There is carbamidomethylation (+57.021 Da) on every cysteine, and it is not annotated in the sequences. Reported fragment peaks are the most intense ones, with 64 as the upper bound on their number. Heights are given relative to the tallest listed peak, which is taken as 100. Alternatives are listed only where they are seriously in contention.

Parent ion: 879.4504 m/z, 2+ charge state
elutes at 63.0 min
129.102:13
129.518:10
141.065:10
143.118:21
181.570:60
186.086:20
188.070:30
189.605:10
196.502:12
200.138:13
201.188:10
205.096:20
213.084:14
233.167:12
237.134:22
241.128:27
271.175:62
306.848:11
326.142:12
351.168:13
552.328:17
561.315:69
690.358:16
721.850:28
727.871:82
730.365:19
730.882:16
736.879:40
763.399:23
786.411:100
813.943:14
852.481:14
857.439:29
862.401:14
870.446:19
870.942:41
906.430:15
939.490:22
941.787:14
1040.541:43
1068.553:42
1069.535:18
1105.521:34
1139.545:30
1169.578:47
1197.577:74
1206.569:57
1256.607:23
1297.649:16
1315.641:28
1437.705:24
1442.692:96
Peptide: AGGIPRTAQSEETRVW
Certainty: 0.99
Alternatives: none in contention
Modifications: none; Mass error: +0.3 ppm; Matched intensity: 49%; Bond coverage: 10 of 15; Protein: Calcium/calmodulin-dependent protein kinase type II subunit alpha (CAMK2A, Q9UQM7); Organism: Homo sapiens; Peptide ends: one end was not made by the enzyme; Residues whose order the peaks leave open: A1-G3, P5-R6, A8-Q9, T13-R14
Annotation:
m/z 186.086: b3
m/z 205.096: y1
m/z 552.328: b6
m/z 561.315: y4
m/z 690.358: y5
m/z 721.850: y12-NH3(2+)
m/z 727.871: b14(2+)
m/z 730.365: y12(2+)
m/z 852.481: b9
m/z 870.446: p-H2O(2+)
m/z 870.942: p-NH3(2+)
m/z 906.430: y7
m/z 939.490: b10
m/z 1040.541: a11
m/z 1068.553: b11
m/z 1105.521: y9
m/z 1197.577: b12
m/z 1206.569: y10
m/z 1437.705: b14-NH3
m/z 1442.692: y12-NH3

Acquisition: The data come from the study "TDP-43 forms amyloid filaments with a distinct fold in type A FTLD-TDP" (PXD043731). Organism(s): Homo sapiens. Protein cleavage by chymotrypsin. For these measurements the instrument was Orbitrap Eclipse and fragmentation was done by HCD.